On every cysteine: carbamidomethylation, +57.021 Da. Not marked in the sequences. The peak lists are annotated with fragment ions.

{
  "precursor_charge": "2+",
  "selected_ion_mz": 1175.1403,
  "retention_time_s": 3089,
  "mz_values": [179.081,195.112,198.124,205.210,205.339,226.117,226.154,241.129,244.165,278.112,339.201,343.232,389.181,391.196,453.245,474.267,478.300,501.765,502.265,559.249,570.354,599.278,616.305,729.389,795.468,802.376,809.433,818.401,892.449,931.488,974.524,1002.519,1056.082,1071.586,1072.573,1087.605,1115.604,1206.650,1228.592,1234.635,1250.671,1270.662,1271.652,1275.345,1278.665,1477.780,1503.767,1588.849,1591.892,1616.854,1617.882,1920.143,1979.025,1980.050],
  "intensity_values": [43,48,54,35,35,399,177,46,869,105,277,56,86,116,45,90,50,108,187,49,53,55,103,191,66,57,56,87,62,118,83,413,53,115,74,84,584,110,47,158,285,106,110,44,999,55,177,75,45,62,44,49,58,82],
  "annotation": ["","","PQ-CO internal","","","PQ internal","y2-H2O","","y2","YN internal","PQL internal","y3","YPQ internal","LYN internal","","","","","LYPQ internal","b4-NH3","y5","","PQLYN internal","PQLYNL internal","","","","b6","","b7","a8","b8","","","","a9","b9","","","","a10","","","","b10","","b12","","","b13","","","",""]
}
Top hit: [Delta:H(2)C(2)]-TRYEELLALYPQLYNLVPK
Reliability: 35%
Other candidates: another sequence or form [65%]
Precursor neutral mass: 2348.266 Da

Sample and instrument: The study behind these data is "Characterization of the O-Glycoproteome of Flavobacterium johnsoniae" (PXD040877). The specimen is from Flavobacterium johnsoniae UW101. The sample: strain: UW101; material: soluble fraction; extract: SDS-PAGE gel bands, trypsin digest. The digesting enzyme was trypsin. What were the spectra measured on? Orbitrap Fusion Lumos.